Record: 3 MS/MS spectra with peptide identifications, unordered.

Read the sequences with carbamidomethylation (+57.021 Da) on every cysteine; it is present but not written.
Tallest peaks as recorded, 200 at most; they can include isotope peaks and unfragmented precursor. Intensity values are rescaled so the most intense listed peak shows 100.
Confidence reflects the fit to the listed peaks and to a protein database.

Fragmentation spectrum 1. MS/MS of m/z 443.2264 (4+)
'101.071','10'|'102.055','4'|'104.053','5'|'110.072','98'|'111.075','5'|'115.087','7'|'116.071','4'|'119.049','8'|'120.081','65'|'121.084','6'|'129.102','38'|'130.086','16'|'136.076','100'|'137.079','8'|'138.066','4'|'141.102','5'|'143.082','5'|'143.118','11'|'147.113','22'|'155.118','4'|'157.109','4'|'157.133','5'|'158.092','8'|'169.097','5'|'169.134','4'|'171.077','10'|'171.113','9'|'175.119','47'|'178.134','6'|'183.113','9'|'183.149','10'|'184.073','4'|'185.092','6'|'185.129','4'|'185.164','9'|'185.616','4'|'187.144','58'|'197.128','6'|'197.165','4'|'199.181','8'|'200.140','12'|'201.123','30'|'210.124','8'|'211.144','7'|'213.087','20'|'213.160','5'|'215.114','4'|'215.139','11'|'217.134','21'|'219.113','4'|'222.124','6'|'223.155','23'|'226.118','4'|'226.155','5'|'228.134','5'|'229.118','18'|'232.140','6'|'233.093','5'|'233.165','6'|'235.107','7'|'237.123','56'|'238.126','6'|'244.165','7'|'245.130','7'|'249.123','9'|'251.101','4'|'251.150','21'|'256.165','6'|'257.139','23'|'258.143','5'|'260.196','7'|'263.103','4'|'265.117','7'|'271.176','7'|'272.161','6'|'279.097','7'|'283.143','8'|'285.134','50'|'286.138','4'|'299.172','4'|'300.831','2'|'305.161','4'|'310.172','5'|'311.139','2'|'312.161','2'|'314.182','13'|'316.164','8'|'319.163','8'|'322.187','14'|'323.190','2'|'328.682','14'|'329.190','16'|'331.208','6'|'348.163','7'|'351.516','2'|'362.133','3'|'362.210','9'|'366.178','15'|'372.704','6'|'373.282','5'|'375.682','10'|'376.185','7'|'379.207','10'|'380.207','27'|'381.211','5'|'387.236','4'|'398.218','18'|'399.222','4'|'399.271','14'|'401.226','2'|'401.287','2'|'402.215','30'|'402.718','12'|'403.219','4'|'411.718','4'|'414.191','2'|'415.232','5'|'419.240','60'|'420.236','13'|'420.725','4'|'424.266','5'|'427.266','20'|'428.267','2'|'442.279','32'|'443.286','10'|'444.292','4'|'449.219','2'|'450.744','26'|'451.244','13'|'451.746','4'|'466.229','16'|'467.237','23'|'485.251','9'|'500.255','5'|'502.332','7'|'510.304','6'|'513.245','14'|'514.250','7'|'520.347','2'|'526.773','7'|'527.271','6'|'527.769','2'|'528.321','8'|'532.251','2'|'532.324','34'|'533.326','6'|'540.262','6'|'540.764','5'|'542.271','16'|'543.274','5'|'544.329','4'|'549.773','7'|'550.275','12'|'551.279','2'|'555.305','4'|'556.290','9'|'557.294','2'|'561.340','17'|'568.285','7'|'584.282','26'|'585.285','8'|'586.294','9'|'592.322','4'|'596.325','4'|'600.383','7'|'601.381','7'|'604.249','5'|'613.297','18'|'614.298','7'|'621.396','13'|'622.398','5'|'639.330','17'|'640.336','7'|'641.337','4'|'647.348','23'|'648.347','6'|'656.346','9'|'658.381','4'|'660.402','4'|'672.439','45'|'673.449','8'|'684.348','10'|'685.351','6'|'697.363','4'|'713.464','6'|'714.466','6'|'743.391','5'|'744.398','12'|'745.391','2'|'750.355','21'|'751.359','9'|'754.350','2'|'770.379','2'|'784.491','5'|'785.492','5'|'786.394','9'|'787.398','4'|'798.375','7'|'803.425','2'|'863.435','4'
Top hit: KAGGITYDTIHFFGDK - high
Fragment assignments:
110.072  imm H
111.075  imm H isotope
120.081  b3-H2O++
129.102  y1-H2O
130.086  y1-NH3
136.076  imm Y
137.079  imm Y isotope
147.113  y1
183.113  b2-NH3
200.140  b2
228.134  int(GGI)
272.161  int(GIT)
299.172  int(AGGI)
314.182  b4
319.163  y3
375.682  y6++
376.185  y6++ isotope
398.218  int(IHF)
399.222  int(IHF) isotope
399.271  a5
427.266  b5
428.267  b5 isotope
466.229  y4
510.304  b6-H2O
540.262  y9++
540.764  y9++ isotope
613.297  y5
614.298  y5 isotope
750.355  y6
751.359  y6 isotope
863.435  y7

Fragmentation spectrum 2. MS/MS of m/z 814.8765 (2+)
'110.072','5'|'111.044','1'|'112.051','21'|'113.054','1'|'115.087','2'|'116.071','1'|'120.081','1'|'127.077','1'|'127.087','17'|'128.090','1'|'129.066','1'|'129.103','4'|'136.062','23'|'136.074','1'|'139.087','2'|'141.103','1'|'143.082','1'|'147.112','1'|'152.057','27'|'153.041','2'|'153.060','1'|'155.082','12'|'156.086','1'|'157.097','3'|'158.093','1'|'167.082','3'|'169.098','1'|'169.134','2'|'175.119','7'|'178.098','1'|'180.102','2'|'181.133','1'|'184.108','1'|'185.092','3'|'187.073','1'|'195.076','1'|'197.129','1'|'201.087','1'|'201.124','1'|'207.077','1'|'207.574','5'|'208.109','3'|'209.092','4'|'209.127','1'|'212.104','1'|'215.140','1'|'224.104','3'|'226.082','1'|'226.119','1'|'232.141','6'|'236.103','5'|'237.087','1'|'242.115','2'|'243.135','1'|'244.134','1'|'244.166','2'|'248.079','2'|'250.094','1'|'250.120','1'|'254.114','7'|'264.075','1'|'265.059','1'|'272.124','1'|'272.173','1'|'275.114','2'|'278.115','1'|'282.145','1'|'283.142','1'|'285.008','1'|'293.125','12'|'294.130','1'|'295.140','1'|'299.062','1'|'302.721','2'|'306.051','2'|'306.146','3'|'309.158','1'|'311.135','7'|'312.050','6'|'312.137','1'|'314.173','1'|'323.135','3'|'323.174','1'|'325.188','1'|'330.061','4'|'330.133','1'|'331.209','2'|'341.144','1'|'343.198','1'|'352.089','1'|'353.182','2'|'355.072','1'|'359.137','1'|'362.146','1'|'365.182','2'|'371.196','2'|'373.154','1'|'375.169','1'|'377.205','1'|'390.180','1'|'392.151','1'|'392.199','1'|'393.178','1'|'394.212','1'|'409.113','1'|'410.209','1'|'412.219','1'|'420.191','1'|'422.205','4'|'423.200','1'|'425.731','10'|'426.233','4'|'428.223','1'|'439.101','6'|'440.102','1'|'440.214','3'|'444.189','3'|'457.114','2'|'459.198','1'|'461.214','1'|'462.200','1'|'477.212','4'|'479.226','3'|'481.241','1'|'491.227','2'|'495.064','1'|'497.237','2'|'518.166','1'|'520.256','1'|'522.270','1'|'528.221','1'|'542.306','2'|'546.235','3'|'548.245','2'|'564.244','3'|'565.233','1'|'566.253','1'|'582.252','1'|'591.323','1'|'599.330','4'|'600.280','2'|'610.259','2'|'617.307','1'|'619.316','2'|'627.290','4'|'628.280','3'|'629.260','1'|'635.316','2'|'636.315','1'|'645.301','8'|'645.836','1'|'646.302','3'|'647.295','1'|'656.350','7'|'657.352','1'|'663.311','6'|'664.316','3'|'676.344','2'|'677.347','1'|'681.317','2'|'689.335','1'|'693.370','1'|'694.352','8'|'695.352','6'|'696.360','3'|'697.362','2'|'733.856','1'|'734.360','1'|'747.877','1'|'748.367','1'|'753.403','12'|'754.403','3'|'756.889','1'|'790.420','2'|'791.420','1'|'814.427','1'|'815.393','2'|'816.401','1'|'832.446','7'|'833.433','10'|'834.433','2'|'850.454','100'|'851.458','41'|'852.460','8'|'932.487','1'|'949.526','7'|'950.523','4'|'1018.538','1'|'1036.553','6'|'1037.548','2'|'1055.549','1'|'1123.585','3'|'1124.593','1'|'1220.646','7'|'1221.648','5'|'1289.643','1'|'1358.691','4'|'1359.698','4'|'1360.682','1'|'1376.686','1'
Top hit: GPSS[+79.9663]PSSVPPGGPNVGR - fairly high
Fragment assignments:
127.087  a2
128.090  a2 isotope
129.103  int(VG-CO)
155.082  b2
156.086  b2 isotope
157.097  int(VG)
158.093  y1-NH3
167.082  int(PS-H2O)
169.134  int(VP-CO)
175.119  y1
184.108  int(PN-CO)
185.092  int(PS)
197.129  int(VP)
212.104  int(PN)
224.104  b3-H2O
232.141  y2
242.115  b3
254.114  int(PSS-H2O)
265.059  int(S[+79.9663]P)
272.124  int(PSS)
309.158  int(PPGG)
311.135  b4-H3PO4
312.137  b4-H3PO4 isotope
331.209  y3
352.089  int(PSS[+79.9663])
371.196  int(PSSV)
377.205  y8++
409.113  b4
423.200  int(PGGPN)
425.731  y9++
426.233  y9++ isotope
428.223  y4-NH3
520.256  int(PPGGPN)
522.270  int(PGGPNV)
542.306  y5
582.252  b7-H3PO4
599.330  y6
656.350  y7
657.352  y7 isotope
681.317  b8-H3PO4
753.403  y8
754.403  y8 isotope
833.433  y9-NH3
834.433  y9-NH3 isotope
850.454  y9
851.458  y9 isotope
852.460  y9 2nd isotope
932.487  y10-NH3
949.526  y10
950.523  y10 isotope
1018.538  y11-H2O
1036.553  y11
1037.548  y11 isotope
1123.585  y12
1124.593  y12 isotope
1220.646  y13
1221.648  y13 isotope
1376.686  y15-H3PO4

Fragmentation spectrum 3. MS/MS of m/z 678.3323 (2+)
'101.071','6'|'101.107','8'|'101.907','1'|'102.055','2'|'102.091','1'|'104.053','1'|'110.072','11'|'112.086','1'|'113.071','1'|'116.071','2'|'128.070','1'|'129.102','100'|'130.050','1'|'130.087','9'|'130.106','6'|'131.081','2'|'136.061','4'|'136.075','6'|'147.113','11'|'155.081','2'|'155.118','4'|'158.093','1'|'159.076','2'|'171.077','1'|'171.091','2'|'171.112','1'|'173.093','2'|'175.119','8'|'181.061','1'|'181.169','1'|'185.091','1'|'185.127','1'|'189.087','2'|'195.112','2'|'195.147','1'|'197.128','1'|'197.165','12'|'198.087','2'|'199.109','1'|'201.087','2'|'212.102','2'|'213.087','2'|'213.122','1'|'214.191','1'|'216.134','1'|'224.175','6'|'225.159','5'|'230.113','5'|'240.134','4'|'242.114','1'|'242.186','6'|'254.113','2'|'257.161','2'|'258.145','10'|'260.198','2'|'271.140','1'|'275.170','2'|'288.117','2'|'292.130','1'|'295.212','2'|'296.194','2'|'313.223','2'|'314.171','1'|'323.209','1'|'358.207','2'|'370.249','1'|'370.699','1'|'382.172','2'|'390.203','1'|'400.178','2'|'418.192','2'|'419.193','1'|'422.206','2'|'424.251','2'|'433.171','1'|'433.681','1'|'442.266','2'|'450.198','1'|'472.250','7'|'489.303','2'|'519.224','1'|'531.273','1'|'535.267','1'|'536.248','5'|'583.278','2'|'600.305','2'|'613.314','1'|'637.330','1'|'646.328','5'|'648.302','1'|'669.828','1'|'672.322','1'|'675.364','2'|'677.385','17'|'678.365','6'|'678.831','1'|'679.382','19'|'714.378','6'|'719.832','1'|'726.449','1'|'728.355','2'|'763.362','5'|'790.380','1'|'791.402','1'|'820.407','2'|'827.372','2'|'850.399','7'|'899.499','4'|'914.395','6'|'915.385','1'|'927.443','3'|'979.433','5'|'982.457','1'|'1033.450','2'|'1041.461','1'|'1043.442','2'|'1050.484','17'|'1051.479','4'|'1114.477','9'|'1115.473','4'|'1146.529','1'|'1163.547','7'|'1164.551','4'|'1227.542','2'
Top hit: KLAESYQNM[+15.9949]QK - high
Fragment assignments:
101.071  imm Q
101.107  a1
102.055  imm E
104.053  imm M
129.102  y1-H2O
130.087  y1-NH3
130.106  y1-H2O isotope
136.075  imm Y
147.113  y1
214.191  a2
224.175  b2-H2O
225.159  b2-NH3
242.186  b2
257.161  y2-H2O
258.145  y2-NH3
275.170  y2
288.117  int(AES)
295.212  b3-H2O
296.194  b3-NH3
313.223  b3
314.171  int(LAE)
358.207  y3-CH4SO
422.206  y3
424.251  b4-H2O
442.266  b4
472.250  y4-CH4SO
519.224  y4-NH3
536.248  y4
600.305  y5-CH4SO
669.828  p-NH3++
820.407  b7
827.372  y6
850.399  y7-CH4SO
914.395  y7
1043.442  y8
1050.484  y9-CH4SO
1051.479  y9-CH4SO isotope
1114.477  y9
1115.473  y9 isotope

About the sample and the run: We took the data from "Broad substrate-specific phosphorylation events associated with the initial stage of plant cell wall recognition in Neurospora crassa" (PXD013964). Sample source (organism): Neurospora crassa. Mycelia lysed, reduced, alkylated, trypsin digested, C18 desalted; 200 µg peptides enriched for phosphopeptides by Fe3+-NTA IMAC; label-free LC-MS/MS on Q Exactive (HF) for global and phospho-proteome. Protease for the digest: trypsin.